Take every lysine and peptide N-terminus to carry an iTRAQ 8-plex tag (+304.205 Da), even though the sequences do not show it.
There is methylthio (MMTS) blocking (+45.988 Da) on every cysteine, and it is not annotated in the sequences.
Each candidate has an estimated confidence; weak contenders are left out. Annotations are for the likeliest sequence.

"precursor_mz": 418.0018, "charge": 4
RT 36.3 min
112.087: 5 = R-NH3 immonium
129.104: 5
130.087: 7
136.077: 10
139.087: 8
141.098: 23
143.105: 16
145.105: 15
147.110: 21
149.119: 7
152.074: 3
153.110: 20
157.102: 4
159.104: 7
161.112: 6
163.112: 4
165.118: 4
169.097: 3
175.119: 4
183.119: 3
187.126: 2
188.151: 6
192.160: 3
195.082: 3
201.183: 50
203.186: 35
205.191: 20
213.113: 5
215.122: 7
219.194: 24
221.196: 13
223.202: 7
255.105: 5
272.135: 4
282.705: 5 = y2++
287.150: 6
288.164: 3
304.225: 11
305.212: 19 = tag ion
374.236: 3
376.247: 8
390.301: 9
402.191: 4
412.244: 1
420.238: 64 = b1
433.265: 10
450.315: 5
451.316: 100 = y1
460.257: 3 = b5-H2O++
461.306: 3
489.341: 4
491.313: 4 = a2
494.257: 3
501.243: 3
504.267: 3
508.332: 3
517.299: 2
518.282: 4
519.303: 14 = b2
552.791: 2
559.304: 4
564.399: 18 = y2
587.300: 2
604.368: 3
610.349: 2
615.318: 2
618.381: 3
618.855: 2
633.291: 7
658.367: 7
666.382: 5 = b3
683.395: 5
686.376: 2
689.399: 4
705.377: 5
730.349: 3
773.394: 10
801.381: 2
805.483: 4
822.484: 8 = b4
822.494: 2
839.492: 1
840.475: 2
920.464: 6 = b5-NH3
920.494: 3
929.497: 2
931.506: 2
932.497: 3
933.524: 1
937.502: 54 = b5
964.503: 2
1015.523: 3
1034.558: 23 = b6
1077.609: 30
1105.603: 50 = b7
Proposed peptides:
  DVFRDPALK | secure, 99%
Calculated mass: 1667.9820 Da
Precursor error: -2.3 ppm
Share of listed intensity explained: 41%
Backbone bonds with an ion: 8 of 8
Protein: Large ribosomal subunit protein eL27 (RPL27, P61353)
Observed mass: 1667.978 Da

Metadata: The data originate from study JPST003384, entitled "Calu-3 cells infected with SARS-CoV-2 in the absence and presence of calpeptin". The sample was taken from Homo sapiens. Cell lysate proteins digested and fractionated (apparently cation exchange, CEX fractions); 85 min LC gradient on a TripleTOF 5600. The digestion used trypsin. Instrument | TripleTOF 5600.